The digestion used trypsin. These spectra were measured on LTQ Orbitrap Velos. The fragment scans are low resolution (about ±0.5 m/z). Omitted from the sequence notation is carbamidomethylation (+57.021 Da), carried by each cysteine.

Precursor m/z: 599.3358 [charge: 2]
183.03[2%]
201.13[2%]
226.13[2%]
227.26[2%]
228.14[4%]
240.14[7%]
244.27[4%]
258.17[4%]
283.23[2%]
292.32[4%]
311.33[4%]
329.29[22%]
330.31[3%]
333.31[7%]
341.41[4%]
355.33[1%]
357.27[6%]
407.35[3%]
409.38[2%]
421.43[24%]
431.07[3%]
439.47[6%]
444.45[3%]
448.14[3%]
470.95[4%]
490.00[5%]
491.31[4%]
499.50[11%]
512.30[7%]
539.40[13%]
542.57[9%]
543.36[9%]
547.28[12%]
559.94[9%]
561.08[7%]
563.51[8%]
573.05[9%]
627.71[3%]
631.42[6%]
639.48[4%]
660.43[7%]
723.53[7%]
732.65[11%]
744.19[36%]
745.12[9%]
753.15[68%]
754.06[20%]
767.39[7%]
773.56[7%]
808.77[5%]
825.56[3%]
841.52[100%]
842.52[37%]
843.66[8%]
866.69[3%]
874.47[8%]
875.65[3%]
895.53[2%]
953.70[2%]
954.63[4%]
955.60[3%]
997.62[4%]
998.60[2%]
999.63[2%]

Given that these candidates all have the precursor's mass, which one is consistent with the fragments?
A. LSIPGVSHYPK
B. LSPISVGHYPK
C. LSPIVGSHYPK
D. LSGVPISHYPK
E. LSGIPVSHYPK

D (LSGVPISHYPK). Number of matched b and y ions: 8 for A, 7 for B, 8 for C, 14 for D and 10 for E.

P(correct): 0.99
Labelled peaks: 244.27 y2; 407.35 y3; 631.42 y5; 744.19 y6; 841.52 y7; 421.43 y7++; 997.62 y9; 499.50 y9++; 201.13 b2; 258.17 b3; 357.27 b4; 954.63 b9; 226.13 y2-H2O; 183.03 b2-H2O; 240.14 b3-H2O; 773.56 b8-H2O; 329.29 a4; 539.40 a6; 745.12 y6 isotope; 842.52 y7 isotope; 955.60 b9 isotope; 998.60 y9 isotope